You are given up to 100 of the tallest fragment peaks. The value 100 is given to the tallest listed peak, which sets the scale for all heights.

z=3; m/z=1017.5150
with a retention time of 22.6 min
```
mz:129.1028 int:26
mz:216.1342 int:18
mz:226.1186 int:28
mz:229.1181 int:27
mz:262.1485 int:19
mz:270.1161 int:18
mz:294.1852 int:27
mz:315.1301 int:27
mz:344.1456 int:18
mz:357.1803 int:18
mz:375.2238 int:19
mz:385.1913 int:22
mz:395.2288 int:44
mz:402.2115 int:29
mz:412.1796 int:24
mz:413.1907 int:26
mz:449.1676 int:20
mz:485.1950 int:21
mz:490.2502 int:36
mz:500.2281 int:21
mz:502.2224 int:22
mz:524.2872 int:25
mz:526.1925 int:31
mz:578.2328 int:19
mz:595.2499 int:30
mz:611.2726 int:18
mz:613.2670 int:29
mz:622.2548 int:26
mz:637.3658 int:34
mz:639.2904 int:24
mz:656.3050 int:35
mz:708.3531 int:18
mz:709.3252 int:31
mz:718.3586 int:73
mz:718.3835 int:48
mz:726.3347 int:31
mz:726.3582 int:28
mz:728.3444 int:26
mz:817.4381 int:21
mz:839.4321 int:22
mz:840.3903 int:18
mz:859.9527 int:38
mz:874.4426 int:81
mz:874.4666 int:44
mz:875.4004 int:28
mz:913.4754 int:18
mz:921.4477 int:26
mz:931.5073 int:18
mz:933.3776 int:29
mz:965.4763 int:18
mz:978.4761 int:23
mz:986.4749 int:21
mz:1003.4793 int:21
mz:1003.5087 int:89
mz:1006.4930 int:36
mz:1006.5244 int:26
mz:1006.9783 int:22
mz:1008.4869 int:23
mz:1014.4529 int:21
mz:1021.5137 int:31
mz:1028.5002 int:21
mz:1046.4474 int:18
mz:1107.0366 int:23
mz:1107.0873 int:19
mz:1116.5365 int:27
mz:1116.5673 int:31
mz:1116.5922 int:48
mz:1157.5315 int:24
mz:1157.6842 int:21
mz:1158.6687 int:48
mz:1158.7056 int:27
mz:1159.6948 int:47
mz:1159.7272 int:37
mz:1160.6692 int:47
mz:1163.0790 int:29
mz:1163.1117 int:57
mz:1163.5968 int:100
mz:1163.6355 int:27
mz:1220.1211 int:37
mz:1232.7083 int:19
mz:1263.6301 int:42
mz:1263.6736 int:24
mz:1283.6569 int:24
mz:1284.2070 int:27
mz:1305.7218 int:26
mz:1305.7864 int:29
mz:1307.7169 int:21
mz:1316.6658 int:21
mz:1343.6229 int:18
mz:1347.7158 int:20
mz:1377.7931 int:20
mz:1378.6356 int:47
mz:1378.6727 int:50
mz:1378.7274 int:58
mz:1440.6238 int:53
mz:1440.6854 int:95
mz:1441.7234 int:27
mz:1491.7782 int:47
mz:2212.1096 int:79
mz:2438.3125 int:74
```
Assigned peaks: y2 +FK = 294.19 | y3 +T = 395.23 | y5 +EI = 637.37 | y7 +FE = 913.48 | y8 +D = 1028.50 | y9 +E = 1157.53 | y10 +W = 1343.62 | y11 +P = 1440.69 | y14^2 +WSK = 921.45 | y16^2 +GI = 1006.49 | y18 +TV = 2212.11 | y19^2 +I = 1163.08 | y20 +I = 2438.31 | y21^2 +Q = 1283.66 | y22^2 +Q = 1347.72 | b5 = 485.20 | b6 +Q = 613.27 | b7 +I = 726.33 | b8 +I = 839.43 | y1-H2O = 129.10 | b6-H2O = 595.25 | b7-NH3 = 709.33 | b10-H2O = 1021.51 | b13-NH3 = 1378.73 | b18-NH3^2 = 1003.51 | internal WEDF = 578.23
Shortlist:
  SDGPQQIITVGIWSKPWEDFEEITFK	0.99
PTMs: none
Molecular formula: C142H208N32O43
Theoretical neutral mass: 3049.5073 Da
Mass error: +5.2 ppm
Share of listed intensity explained: 30%
Observed mass: 3049.523 Da
Residues the ladder does not order: S1-P4, T9-V10, G11-I12, W13-K15, F20-E21, E22-I23, F25-K26

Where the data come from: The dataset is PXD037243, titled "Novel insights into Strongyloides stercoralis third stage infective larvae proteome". Origin (species): Strongyloides stercoralis. Proteins were subjected to digestion with trypsin. Data were collected on TripleTOF 5600.